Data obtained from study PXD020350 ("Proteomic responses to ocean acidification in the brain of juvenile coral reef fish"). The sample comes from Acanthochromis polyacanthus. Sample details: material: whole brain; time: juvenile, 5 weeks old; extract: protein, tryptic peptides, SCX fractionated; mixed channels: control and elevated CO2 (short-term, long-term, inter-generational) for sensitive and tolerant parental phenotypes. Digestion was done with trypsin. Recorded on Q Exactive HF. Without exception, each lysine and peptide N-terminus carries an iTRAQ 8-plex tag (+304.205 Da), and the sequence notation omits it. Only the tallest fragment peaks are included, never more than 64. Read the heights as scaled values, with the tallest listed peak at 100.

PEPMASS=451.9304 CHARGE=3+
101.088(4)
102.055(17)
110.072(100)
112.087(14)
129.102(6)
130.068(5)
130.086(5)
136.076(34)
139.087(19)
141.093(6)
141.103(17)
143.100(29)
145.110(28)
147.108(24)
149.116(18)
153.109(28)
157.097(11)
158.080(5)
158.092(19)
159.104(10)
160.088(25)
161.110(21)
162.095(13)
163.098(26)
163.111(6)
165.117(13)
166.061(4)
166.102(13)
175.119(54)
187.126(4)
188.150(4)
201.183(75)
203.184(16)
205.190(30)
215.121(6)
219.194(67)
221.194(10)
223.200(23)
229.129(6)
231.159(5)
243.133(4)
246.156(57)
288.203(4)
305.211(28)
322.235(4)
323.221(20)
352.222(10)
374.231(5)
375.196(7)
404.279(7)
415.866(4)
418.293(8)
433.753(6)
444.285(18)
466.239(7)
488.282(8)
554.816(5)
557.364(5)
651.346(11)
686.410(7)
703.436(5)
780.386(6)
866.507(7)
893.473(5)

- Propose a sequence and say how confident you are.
  RIEYIEAR, 0.99

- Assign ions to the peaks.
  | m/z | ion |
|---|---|
| 102.055 | imm(E) |
| 112.087 | imm(R-NH3) |
| 136.076 | imm(Y) |
| 158.092 | y1-NH3 |
| 175.119 | y1 |
| 229.129 | y2-NH3 |
| 231.159 | b1++ |
| 246.156 | y2 |
| 305.211 | cleaved tag |
| 352.222 | b3++ |
| 375.196 | y3 |
| 433.753 | b4++ |
| 488.282 | y4 |
| 554.816 | b6++ |
| 557.364 | b2-NH3 |
| 651.346 | y5 |
| 686.410 | b3-NH3 |
| 703.436 | b3 |
| 780.386 | y6 |
| 866.507 | b4 |
| 893.473 | y7 |

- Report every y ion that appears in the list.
  y1, y2, y3, y4, y5, y6 and y7.

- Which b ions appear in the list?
  b1, b3, b4 and b6.